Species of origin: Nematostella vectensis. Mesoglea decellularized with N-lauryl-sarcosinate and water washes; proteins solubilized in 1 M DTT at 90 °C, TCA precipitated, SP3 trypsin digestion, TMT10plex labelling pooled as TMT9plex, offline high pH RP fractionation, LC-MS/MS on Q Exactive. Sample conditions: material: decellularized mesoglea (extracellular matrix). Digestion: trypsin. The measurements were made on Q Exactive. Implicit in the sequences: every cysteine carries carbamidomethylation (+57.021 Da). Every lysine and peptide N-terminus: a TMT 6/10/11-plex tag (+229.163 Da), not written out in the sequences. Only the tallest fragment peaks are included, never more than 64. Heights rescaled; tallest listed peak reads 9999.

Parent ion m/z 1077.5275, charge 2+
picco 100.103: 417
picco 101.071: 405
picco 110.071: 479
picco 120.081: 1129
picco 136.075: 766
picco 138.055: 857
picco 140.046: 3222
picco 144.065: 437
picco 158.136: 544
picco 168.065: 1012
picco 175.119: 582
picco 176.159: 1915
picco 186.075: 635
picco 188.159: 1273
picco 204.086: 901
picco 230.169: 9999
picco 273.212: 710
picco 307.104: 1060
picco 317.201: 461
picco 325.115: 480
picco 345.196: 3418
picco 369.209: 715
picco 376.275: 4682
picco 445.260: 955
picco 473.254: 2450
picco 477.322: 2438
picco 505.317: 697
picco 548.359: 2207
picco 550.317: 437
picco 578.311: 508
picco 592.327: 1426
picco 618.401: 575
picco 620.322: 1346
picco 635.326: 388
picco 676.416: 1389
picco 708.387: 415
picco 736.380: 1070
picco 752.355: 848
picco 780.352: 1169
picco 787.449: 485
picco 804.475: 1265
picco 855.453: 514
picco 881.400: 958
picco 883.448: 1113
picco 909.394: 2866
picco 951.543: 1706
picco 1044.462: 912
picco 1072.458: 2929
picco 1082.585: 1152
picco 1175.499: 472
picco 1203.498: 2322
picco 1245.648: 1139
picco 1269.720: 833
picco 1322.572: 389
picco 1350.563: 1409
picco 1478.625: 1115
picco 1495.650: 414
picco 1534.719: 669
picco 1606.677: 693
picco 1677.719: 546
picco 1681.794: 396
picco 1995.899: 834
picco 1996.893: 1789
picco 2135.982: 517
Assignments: y_1 +K (376.275), y_2 +T (477.322), y_3 +A (548.359), y_4 +Q (676.416), y_5 +Q (804.475), y_6 +F (951.543), y_7 +M (1082.585), y_8 +Y (1245.648), y_10 +CE (1534.719), y_11 +F (1681.794), b_1 +D (345.196), b_2 +Q (473.254), b_3 +F (620.322), b_4 +C (780.352), b_5 +E (909.394), b_6 +Y (1072.458), b_7 +M (1203.498), b_8 +F (1350.563), b_9 +Q (1478.625), b_10 +Q (1606.677), b_11 +A (1677.719), y_5-NH3 (787.449), a_1 (317.201), a_2 (445.260), a_3 (592.327), a_4 (752.355), a_5 (881.400), a_6 (1044.462), a_7 (1175.499), a_8 (1322.572), Imm-Q (101.071), Imm-F (120.081), Imm-Y (136.075), intact tag (230.169)
Call: DQFCEYMFQQATK
P(correct): 99%
Alternatives: none close
Modifications: only the fixed ones
Monoisotopic mass: 2153.0327 Da
Precursor mass error: +3.6 ppm
Share of listed intensity explained: 69%
Bonds covered: 12 of 12
Organism: Nematostella vectensis